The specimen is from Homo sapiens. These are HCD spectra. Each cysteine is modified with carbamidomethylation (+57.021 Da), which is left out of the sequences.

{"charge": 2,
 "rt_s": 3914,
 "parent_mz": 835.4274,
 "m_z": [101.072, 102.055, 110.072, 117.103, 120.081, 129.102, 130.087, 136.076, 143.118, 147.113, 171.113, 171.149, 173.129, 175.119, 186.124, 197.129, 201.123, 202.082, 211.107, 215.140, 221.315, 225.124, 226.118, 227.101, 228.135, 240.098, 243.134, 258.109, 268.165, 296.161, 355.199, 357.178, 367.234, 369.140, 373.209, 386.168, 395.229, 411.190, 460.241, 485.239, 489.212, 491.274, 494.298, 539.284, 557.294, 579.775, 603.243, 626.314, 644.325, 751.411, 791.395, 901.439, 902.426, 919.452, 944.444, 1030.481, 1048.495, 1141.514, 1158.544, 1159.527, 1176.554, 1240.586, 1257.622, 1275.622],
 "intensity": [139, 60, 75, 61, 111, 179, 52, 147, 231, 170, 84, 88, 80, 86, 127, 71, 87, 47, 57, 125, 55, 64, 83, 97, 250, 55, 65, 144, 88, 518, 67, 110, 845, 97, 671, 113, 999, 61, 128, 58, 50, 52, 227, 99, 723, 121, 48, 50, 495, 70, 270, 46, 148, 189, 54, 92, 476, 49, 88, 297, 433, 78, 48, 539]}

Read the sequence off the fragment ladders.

Precursor m/z 835.4274 at 2+ works out to 1668.840 Da neutral mass.

We read the y series from the C-terminus, starting from water plus a proton (19.018):
y1 147.113: +128.095 = K
y3 373.209: +226.096 = a gap (could be E + P, in either order)
y4 460.241: +87.032 = S
y5 557.294: +97.053 = P
y6 644.325: +87.031 = S
y7 791.395: +147.070 = F
y8 919.452: +128.057 = Q
y9 1048.495: +129.043 = E
y10 1176.554: +128.059 = Q
y11 1275.622: +99.068 = V
Subtract the last y ion from the whole peptide (MH+): 394.23 = a gap, left open

b ladder from the N-terminus, baseline proton = 1.007:
b? 225.124: +224.117 = a gap, left open
b? 296.161: +71.037 = A
b? 395.229: +99.068 = V
b? 494.298: +99.069 = V

So far the sequence reads (224.117 Da)AVVQEQFSPS(226.096 Da)K, with masses in place of the unread parts.

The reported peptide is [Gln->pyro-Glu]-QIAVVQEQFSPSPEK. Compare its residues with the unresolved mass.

Gap 224.117 -> [Gln->pyro-Glu]-QI (224.116)
Gap 226.096 -> PE (226.095)
Calculated mass 1668.836 Da; observed 1668.840 Da.

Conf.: confident
Annotated peaks: 101.072 [immonium Q], 102.055 [immonium E], 120.081 [immonium F], 129.102 [y1-H2O], 130.087 [y1-NH3], 143.118 [AV-CO internal], 147.113 [y1], 171.113 [AV internal], 197.129 [a2], 225.124 [b2], 227.101 [PE internal], 228.135 [VQ internal], 240.098 [QE-H2O internal], 258.109 [QE internal], 268.165 [a3], 296.161 [b3], 355.199 [y3-H2O], 357.178 [VQE internal], 367.234 [a4], 373.209 [y3], 386.168 [QEQ internal], 395.229 [b4], 411.190 [PSPE internal], 460.241 [y4], 485.239 [VQEQ internal], 494.298 [b5], 539.284 [y5-H2O], 557.294 [y5], 579.775 [y10-H2O 2+], 626.314 [y6-H2O], 644.325 [y6], 791.395 [y7], 901.439 [y8-H2O], 902.426 [y8-NH3], 919.452 [y8], 1030.481 [y9-H2O], 1048.495 [y9], 1158.544 [y10-H2O], 1159.527 [y10-NH3], 1176.554 [y10], 1257.622 [y11-H2O], 1275.622 [y11]